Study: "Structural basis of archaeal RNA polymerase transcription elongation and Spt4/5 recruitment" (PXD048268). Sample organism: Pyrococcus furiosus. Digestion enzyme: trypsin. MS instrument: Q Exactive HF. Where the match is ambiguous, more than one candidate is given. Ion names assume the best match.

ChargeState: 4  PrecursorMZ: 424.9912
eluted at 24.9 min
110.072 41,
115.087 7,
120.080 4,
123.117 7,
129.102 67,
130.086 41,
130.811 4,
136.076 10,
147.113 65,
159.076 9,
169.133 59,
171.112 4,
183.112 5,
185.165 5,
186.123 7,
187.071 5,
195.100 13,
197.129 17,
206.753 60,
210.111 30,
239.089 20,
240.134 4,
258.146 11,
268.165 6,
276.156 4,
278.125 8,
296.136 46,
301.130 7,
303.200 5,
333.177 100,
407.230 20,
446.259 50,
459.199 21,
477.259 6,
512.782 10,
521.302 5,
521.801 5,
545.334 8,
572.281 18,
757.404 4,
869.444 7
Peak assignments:
mz,ion
147.113,y1 +K
276.156,y2 +E
333.177,y3 +G
446.259,y4 +I
545.334,y5 +V
159.076,b2 +TG
296.136,b3 +H
459.199,b4 +Y
572.281,b5 +L
757.404,b7 +GK
477.259,b9++ +PV
512.782,b10++ +A
129.102,y1-H2O
130.086,y1-NH3
258.146,y2-H2O
278.125,b3-H2O
169.133,internal-PV-CO
171.112,internal-LG
186.123,internal-GK
187.071,internal-GE
197.129,internal-PV
268.165,internal-PVA
301.130,internal-HY
110.072,H immonium
136.076,Y immonium
Hits:
  TGHYLGKPVAQVIGEK - almost certain
Elemental formula: C77H125N21O22
Protein: DUF655 domain-containing protein (PFDSM3638_09365, A0A5C0XXH2)
Protein positions: 40-55
Stretches of unproven order: T1-G2, G6-K7, P8-V9